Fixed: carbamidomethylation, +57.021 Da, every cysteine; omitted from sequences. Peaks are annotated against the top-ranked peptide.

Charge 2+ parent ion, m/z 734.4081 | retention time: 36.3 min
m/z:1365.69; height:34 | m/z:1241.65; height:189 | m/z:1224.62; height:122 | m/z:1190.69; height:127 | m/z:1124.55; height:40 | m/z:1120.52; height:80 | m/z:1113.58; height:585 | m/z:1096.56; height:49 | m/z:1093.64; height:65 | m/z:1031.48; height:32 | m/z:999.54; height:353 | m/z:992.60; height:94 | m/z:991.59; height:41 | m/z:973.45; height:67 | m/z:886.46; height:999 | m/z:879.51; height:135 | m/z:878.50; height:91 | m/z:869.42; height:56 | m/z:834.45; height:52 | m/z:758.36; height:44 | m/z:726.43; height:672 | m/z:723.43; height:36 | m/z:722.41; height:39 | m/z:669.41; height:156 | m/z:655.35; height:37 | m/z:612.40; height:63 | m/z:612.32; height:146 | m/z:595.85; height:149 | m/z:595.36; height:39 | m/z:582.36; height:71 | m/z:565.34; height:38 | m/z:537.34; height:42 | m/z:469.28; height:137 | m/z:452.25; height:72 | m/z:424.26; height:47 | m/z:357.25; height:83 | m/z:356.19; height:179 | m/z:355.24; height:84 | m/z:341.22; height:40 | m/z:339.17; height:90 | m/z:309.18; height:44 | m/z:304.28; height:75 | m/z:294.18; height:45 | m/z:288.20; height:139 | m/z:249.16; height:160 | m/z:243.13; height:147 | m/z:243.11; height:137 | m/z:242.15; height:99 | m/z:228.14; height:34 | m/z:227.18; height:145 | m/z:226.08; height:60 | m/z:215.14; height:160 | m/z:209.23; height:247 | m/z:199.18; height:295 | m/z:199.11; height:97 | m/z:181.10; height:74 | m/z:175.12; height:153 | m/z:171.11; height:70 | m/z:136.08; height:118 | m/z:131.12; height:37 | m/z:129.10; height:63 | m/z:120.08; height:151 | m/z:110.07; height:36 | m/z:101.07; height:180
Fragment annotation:
- y1, 175.12
- y2, 288.20
- y6, 669.41
- y7, 726.43
- y8, 886.46
- y9, 999.54
- y10, 1113.58
- y11, 1241.65
- b2, 227.18
- b3, 355.24
- b4, 469.28
- b5, 582.36
- y5-NH3, 595.36
- y10-NH3, 1096.56
- y11-NH3, 1224.62
- b4-NH3, 452.25
- b5-NH3, 565.34
- a2, 199.18
- internal-NL, 228.14
- internal-LQ, 242.15
- internal-QN, 243.11
- internal-NII, 341.22
- internal-LQN, 356.19
- Q immonium, 101.07
Assignment: ILQNLCGGPNIIR
Confidence in the match: 99%
Mods: only the fixed ones
Precursor error: -0.8 ppm
Bond coverage: 8 of 12
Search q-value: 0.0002
Species: Toxoplasma gondii
Order not fixed by the main ion series: G8-I11

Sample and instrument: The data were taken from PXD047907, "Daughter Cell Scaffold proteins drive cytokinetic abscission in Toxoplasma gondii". Derived from Toxoplasma gondii GT1. Proteolysis: trypsin. The instrument in this experiment was Q Exactive.